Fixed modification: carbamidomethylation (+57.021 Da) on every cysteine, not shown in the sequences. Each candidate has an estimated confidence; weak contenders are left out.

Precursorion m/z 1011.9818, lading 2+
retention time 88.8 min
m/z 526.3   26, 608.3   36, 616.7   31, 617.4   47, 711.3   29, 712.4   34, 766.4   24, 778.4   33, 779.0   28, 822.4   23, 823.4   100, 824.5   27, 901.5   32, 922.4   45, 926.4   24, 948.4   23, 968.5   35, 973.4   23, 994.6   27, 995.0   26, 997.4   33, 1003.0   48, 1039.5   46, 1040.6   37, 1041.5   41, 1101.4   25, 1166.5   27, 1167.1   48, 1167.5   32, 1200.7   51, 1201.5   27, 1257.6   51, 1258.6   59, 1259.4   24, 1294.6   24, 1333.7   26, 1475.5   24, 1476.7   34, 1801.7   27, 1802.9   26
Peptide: GMDVVTQIEQVGSAN(deam)GTTSK (prob. 0.30)
Measured neutral mass: 2021.949 Da
Peak assignments:
m/z 526.3   26 "?", 608.3   36 "y6", 616.7   31 "?", 617.4   47 "?", 711.3   29 "y14 2+", 712.4   34 "?", 766.4   24 "y8", 778.4   33 "?", 779.0   28 "?", 822.4   23 "?", 823.4   100 "y9", 824.5   27 "y9 isotope", 901.5   32 "?", 922.4   45 "y10", 926.4   24 "?", 948.4   23 "?", 968.5   35 "?", 973.4   23 "b9", 994.6   27 "?", 995.0   26 "?", 997.4   33 "?", 1003.0   48 "parent-H2O 2+", 1039.5   46 "?", 1040.6   37 "?", 1041.5   41 "?", 1101.4   25 "b10", 1166.5   27 "?", 1167.1   48 "?", 1167.5   32 "?", 1200.7   51 "b11", 1201.5   27 "b11 isotope", 1257.6   51 "b12", 1258.6   59 "?", 1259.4   24 "?", 1294.6   24 "?", 1333.7   26 "?", 1475.5   24 "?", 1476.7   34 "?", 1801.7   27 "?", 1802.9   26 "?"

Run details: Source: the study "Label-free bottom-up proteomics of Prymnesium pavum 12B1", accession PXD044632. The analysed material came from Prymnesium parvum. The protein sample was treated with trypsin for digestion. For these measurements the instrument was Orbitrap Fusion and fragmentation was done by CID. MS2 resolution: low (0.5 m/z tolerance).